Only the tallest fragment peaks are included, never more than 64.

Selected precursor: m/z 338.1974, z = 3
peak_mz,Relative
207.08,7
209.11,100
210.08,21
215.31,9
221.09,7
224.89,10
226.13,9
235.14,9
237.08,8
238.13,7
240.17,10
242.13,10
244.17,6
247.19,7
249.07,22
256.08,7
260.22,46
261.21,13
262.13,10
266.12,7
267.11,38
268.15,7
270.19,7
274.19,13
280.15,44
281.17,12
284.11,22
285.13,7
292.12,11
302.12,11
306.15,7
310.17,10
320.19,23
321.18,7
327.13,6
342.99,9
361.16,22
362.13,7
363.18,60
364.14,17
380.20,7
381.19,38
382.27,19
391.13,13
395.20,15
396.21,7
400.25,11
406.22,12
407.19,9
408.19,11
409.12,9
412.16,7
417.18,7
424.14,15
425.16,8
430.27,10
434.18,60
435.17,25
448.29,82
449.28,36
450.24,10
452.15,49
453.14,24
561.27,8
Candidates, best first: {"AHATALSTIK": 0.99}
Chemical formula: C44H77N13O14; Mass error: -0.9 ppm; Explained intensity: 46%; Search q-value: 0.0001; Taxon: Bacillus subtilis; Measured neutral mass: 1011.570 Da; Stretches of unproven order: A1-H2, I9-K10
Annotated peaks: 260.22 -> y2 | 361.16 -> y3 | 448.29 -> y4 | 209.11 -> b2 | 280.15 -> b3 | 381.19 -> b4 | 452.15 -> b5 | 430.27 -> y4-H2O | 363.18 -> b4-H2O | 434.18 -> b9++ or b5-H2O | 362.13 -> y3 isotope | 364.14 -> b4-H2O isotope

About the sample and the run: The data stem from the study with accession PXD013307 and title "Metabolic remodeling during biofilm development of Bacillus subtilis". The origin of the sample is Bacillus subtilis subsp. subtilis NCIB 3610 = ATCC 6051 = DSM 10. Conditions of this sample: strain: NCIB 3610; material: pellicle biofilm cells; time: 28 h. Digest: trypsin. The technique used to fragment the peptides was HCD. Fragment tolerance: 0.5 m/z.